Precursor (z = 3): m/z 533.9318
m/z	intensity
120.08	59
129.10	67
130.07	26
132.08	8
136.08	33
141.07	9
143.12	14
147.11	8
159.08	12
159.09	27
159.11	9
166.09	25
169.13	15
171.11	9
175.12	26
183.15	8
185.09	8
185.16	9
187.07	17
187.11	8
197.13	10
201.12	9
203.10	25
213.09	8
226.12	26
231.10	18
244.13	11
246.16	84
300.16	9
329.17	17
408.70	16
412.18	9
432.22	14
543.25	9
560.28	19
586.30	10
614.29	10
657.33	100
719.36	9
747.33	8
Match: TEDKSWPVPQADAR, 99%
Modified residues: none | Formula: C69H106N20O24 | Precursor mass error: +2.9 ppm
Assignments:
int. AD-CO 159.08
imm. W 159.09
int. PV-CO 169.13
y1 175.12
int. AD 187.07
int. PV 197.13
a2 203.10
b2-H2O 213.09
int. PQ 226.12
b2 231.10
int. DK 244.13
y2 246.16
y6(2+) 329.17
int. PQAD 412.18
y4 432.22
y5 560.28
y6 657.33
b6 747.33

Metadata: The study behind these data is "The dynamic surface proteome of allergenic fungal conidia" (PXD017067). Sample details: organism: Alternaria alternata; material: resting conidia. The proteins had been digested by trypsin. Instrument: Q Exactive.